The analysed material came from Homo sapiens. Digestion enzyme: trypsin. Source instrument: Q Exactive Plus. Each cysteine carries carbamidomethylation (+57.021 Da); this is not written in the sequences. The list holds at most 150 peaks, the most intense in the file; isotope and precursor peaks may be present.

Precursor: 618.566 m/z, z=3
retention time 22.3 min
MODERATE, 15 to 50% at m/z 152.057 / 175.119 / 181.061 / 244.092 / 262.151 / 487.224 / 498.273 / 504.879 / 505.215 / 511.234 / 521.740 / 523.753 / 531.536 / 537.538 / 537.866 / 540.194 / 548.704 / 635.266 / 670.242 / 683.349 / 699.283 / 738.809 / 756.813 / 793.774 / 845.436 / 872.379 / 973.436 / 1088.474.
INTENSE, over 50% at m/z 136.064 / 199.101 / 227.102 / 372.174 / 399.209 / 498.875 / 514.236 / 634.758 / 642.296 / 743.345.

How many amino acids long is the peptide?
Length: 15 residues.

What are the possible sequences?
ENPEES[Phospho]DTETQDHSR
Confidence: 0.99

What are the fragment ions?
| m/z | ion |
|---|---|
| 175.119 | y1 |
| 227.102 | int. PE |
| 244.092 | b2 |
| 262.151 | y2 |
| 372.174 | y6++ |
| 399.209 | y3 |
| 487.224 | y8++ |
| 514.236 | y4 |
| 537.538 | y13+++ |
| 642.296 | y5 |
| 743.345 | y6 |
| 756.813 | y13-H3PO4++ |
| 872.379 | y7 |
| 973.436 | y8 |
| 1088.474 | y9 |